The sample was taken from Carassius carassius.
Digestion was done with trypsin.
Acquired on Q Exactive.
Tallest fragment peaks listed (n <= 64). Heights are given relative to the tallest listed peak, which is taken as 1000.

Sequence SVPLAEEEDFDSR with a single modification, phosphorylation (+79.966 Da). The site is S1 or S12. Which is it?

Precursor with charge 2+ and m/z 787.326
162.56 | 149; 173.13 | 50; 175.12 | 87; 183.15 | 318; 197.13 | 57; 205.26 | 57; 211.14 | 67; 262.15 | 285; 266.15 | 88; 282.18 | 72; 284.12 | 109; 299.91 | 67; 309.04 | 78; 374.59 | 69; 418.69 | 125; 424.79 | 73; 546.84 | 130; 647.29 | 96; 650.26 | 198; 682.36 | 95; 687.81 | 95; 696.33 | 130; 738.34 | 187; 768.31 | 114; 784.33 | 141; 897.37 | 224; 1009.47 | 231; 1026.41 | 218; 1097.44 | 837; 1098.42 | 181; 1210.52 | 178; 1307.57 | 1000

S1 fits y2 at 262.15, y9 at 1097.44 and y11 at 1307.57; the alternative, S12, fails to. The modification is assigned to S1: S[+79.9663]VPLAEEEDFDSR.

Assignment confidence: almost certain
Peaks accounted for: 175.12 y1 | 183.15 internal-PL-CO | 197.13 internal-VP | 211.14 internal-PL | 262.15 y2 | 266.15 b3-H3PO4 | 282.18 internal-PLA | 738.34 parent-H3PO4²⁺ | 768.31 y6 | 897.37 y7 | 1026.41 y8 | 1097.44 y9 | 1210.52 y10 | 1307.57 y11